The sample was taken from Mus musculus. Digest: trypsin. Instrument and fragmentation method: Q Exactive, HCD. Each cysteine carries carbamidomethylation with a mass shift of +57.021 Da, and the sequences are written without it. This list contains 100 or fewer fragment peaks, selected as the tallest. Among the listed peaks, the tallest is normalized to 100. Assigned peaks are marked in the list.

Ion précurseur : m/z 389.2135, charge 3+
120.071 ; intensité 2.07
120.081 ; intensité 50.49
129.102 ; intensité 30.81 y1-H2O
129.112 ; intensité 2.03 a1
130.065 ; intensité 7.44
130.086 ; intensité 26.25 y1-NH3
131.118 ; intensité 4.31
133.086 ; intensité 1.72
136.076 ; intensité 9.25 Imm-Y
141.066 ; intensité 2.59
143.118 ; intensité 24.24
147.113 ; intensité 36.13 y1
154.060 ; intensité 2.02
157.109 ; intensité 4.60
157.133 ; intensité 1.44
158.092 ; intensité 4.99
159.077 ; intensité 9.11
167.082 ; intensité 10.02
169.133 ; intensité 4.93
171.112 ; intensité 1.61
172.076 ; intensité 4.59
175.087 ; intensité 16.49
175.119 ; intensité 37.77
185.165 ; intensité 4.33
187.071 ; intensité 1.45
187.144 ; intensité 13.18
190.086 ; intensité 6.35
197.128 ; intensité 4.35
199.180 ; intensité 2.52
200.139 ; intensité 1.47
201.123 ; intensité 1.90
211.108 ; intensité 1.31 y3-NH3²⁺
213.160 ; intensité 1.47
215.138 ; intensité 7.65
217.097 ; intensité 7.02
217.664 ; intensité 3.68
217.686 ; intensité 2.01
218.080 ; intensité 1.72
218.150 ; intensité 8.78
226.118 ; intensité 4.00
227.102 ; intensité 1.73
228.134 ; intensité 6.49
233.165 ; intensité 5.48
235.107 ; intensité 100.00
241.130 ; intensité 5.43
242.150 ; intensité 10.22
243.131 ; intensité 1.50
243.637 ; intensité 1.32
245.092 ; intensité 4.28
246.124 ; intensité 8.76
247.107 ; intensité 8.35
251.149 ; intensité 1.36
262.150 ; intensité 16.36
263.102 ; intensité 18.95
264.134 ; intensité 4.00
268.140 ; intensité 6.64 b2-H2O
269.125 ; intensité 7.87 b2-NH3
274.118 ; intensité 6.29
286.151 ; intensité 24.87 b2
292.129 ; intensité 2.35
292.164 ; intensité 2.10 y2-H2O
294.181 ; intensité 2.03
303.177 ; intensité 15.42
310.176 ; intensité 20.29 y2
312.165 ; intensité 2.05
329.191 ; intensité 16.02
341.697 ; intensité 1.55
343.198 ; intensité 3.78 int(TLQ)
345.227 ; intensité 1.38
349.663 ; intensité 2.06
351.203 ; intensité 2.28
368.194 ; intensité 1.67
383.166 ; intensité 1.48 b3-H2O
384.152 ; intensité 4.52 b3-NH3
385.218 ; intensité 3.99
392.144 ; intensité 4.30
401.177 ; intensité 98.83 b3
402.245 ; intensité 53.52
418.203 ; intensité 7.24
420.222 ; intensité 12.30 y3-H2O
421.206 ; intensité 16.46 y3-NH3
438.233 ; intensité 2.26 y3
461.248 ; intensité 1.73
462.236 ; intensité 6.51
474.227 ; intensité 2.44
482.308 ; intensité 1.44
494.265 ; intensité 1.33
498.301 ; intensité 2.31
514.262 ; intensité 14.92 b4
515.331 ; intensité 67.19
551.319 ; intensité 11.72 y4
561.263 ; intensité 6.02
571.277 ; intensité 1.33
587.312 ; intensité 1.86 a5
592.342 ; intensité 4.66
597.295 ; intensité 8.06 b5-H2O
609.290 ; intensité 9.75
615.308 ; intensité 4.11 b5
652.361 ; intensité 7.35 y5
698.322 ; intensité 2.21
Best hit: REDITLQYK, 99%
Modifications: none
Calculated monoisotopic mass: 1164.6139 Da
Explained intensity: 34%
Cleavages seen: 7 of 8
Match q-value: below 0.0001
From protein: Protein-glutamine gamma-glutamyltransferase 4 (Tgm4, A0A0R4J071)
Residues: 418-426
Protein's organism: Mus musculus
Measured neutral mass: 1164.619 Da
Residues whose order the peaks leave open: R1-E2